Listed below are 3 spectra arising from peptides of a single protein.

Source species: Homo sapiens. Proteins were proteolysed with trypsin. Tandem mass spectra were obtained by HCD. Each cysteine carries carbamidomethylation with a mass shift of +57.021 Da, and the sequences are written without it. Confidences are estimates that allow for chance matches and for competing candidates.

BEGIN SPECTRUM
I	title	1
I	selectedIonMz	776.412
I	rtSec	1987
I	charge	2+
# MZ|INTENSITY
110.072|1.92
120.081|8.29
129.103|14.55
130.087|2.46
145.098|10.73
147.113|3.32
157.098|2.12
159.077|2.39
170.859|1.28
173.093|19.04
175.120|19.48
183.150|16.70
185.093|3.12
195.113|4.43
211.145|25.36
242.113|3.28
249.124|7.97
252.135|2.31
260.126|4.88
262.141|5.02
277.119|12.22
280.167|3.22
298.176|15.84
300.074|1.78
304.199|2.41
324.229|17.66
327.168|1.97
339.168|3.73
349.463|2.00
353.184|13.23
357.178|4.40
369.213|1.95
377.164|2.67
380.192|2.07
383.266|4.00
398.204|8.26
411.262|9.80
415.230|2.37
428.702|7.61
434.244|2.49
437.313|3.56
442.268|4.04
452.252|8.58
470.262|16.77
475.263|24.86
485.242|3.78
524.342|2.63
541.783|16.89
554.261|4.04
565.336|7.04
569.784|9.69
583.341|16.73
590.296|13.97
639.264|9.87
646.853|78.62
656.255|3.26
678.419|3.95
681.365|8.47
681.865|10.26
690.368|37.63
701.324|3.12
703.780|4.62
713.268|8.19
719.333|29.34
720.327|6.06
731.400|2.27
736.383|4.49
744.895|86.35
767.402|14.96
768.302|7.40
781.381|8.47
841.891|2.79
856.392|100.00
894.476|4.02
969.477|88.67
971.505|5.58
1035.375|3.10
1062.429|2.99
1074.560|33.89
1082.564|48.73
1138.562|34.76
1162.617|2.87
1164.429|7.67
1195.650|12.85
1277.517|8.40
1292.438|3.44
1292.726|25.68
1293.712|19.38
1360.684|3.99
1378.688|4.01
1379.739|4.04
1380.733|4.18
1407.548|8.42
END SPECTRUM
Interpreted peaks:
y1 +R	175.120
y4 +NVS	475.263
y5 +N[Deamidated]	590.296
y6 +E	719.333
y7 +H	856.392
y7^2	428.702
y8 +L	969.477
y8^2	485.242
y9 +I	1082.564
y9^2	541.783
y10 +I	1195.650
y11^2 +P	646.853
y12 +S	1379.739
y12^2	690.368
b2 +TA	173.093
b3 +S	260.126
b4 +P	357.178
b5 +I	470.262
b6 +I	583.341
y6-18	701.324
y12-18^2	681.365
b3-18	242.113
b4-18	339.168
b5-18	452.252
b6-18	565.336
b7-18	678.419
b13-17	1360.684
a2	145.098
a5	442.268
precursor-18^2	767.402
int(SP-28)	157.098
int(AS)	159.077
int(PI-28)	183.150
int(SP)	185.093
int(PI)	211.145
int(SPI-18)	280.167
int(SPI)	298.176
int(PII)	324.229
int(ASPI)	369.213
int(LHE)	380.192
int(SPII)	411.262
int(PIIL)	437.313
immonium H	110.072
y12-18^2 M+1	681.865
y12 M+1	1380.733
Sequences that fit:
1. TASPIILHEN[Deamidated]NVSR (0.98)

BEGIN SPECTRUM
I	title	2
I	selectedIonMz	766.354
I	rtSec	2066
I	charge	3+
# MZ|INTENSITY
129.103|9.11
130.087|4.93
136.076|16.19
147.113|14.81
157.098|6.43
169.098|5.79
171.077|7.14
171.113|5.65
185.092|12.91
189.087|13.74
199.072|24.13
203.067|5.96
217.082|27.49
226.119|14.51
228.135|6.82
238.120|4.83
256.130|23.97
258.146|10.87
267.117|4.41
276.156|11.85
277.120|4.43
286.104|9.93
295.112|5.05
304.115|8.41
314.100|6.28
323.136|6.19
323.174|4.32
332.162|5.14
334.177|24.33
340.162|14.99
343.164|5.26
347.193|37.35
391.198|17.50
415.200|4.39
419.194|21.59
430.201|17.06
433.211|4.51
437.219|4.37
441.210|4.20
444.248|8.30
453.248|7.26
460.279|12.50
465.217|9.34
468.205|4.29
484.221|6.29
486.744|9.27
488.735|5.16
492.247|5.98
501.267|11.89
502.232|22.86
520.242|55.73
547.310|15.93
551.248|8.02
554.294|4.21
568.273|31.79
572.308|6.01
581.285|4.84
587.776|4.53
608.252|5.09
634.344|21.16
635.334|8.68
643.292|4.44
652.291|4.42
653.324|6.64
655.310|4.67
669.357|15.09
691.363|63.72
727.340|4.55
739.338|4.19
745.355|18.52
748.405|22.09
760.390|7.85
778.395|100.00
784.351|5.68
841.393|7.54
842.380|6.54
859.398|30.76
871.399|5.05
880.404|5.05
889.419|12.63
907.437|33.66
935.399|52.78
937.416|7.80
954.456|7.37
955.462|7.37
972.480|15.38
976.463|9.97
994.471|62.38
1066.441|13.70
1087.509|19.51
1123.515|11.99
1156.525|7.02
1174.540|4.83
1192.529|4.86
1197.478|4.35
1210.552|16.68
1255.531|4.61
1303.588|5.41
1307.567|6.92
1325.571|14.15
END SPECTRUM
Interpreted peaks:
y1 +K	147.113
y2 +E	276.156
y3 +A	347.193
y4 +I	460.279
y5 +S	547.310
y6 +S	634.344
y7 +G	691.363
y8 +S	778.395
y9 +E	907.437
y10 +S	994.471
y11 +E	1123.515
y12 +S	1210.552
y13 +D	1325.571
b2 +SP	185.092
b3 +A	256.130
b4 +Y	419.194
b5 +T	520.242
b7 +PQ	745.355
b8 +N	859.398
b9 +L	972.480
b10 +D	1087.509
b11 +S	1174.540
b12 +E	1303.588
y1-18	129.103
y1-17	130.087
y2-18	258.146
y8-18	760.390
y10-18	976.463
y10-18^2	488.735
y12-18	1192.529
y13-18	1307.567
y17-18^2	880.404
b3-18	238.120
b5-18	502.232
b7-18	727.340
b8-18	841.393
b9-17	955.462
b11-18	1156.525
a2	157.098
a3	228.135
a4	391.198
a5	492.247
int(PA)	169.098
int(SE-28)	189.087
int(SE-18)	199.072
int(DS)	203.067
int(SE)	217.082
int(PQ)	226.119
int(SES-18)	286.104
int(SES)	304.115
int(PAY)	332.162
int(PQN)	340.162
int(NLD)	343.164
int(PAYT)	433.211
int(TPQN)	441.210
int(PQNL)	453.248
int(PQNLD)	568.273
int(PQNLDS)	655.310
immonium Y	136.076
Sequences that fit:
1. SPAYTPQNLDSESESGSSIAEK (0.95)

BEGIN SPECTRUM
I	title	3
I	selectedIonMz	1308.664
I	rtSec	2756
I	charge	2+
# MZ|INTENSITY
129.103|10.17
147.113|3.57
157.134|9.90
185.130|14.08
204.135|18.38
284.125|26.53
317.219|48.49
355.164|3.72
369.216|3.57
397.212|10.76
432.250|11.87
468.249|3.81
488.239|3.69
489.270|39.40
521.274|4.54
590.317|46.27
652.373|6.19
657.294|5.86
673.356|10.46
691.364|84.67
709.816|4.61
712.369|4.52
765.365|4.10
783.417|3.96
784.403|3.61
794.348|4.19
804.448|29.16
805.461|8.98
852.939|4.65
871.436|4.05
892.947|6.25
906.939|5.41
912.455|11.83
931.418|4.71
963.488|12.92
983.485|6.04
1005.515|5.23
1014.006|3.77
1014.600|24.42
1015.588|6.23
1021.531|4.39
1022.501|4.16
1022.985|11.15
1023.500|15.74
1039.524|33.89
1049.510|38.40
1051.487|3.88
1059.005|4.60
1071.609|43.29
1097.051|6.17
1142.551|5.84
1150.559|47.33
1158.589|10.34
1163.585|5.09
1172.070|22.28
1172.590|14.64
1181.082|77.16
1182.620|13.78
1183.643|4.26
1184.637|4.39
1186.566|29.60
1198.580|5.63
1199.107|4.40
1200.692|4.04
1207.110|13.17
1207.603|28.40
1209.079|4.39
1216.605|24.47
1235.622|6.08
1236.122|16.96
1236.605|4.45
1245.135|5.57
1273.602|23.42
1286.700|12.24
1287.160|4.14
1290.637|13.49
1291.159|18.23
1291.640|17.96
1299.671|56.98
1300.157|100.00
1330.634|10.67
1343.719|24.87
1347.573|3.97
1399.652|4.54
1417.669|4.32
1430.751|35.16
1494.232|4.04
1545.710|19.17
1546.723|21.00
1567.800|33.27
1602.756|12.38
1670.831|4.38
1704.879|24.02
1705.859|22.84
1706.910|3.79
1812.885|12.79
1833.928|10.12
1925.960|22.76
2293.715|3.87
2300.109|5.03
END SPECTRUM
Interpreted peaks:
y1 +K	147.113
y2 +G	204.135
y3 +L	317.219
y4 +D	432.250
y5 +G	489.270
y6 +T	590.317
y7 +T	691.364
y8 +L	804.448
y10 +PL	1014.600
y11 +G	1071.609
y13 +SQ	1286.700
y14 +G	1343.719
y15 +S	1430.751
y16 +H	1567.800
y16^2	784.403
y17 +H	1704.879
y17^2	852.939
y18 +E	1833.928
y20^2 +LM	1039.524
y21^2 +D	1097.051
y23^2 +PA	1181.082
y24^2 +A	1216.605
b2 +AL	185.130
b7	652.373
b8 +M	783.417
b9 +E	912.455
b10 +H	1049.510
b11 +H	1186.566
b12 +S	1273.602
b13 +G	1330.634
b14 +S	1417.669
b15 +Q	1545.710
b16 +G	1602.756
b18 +PL	1812.885
b18^2	906.939
b19 +L	1925.960
b19^2	963.488
b20^2 +T	1014.006
b23 +TGD	2300.109
b23^2	1150.559
b24^2 +L	1207.110
b25^2 +G	1235.622
y1-18	129.103
y7-18	673.356
y23-18^2	1172.070
y24-18^2	1207.603
b6-18	521.274
b14-18	1399.652
b24-17^2	1198.580
a2	157.134
precursor-18^2	1299.671
precursor-17^2	1300.157
int(PAD)	284.125
int(APAD)	355.164
int(PADL)	397.212
int(PADLME)	657.294
b25^2 M+1	1236.122
b15 M+1	1546.723
Sequences that fit:
1. ALAPADLMEHHSGSQGPLLTTGDLGK (0.99)

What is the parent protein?
Mediator of RNA polymerase II transcription subunit 1 (MED1, Q15648).